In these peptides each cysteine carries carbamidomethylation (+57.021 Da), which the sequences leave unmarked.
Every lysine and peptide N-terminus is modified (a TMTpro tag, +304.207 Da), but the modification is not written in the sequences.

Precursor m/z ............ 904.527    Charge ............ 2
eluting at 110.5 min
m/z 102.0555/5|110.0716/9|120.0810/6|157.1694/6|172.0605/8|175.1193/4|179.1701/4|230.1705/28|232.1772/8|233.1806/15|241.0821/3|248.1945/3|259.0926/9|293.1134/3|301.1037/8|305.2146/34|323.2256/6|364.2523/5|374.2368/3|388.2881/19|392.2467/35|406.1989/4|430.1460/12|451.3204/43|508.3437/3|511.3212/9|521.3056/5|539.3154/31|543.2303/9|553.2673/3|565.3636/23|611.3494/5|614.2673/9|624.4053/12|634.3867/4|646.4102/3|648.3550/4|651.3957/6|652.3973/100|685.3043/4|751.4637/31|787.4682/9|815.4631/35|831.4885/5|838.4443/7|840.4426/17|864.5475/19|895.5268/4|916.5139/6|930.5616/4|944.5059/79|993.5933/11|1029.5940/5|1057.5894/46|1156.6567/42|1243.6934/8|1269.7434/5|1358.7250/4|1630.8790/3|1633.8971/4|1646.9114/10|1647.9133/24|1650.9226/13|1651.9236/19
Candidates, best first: {"SFLYEIVSNK": 0.99}
Modified residues: only the fixed ones
Elemental formula: C72[13C]14H136N14[15N]4O23
Theoretical neutral mass: 1807.0377 Da
Intensity explained: 68%
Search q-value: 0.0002
Protein match: Deoxynucleoside triphosphate triphosphohydrolase SAMHD1 (SAMHD1, Q9Y3Z3)
Position in protein: 295-304
Protein's organism: Homo sapiens
Neutral mass: 1807.039 Da
Marked peaks:
652.3973	b3
944.5059	b5
1057.5894	b6
451.3204	y1
1156.6567	b7
392.2467	b1
815.4631	b4
305.2146	whole tag
751.4637	y4
539.3154	b2
565.3636	y2
864.5475	y5
624.4053	a3
993.5933	y6
787.4682	a4
511.3212	a2
1243.6934	b8
120.0810	Imm-F
916.5139	a5
1029.5940	a6
521.3056	b2-H2O
102.0555	Imm-E
364.2523	a1
1269.7434	y8
634.3867	b3-H2O
406.1989	int(LYE)
895.5268	p-H2O 2+
293.1134	int(YE)
553.2673	int(FLYE)

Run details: Sample details: organism: Homo sapiens; influenza A virus; strain: A549; material: cells; fraction: F13. The proteins had been digested by trypsin. Fragmentation | HCD.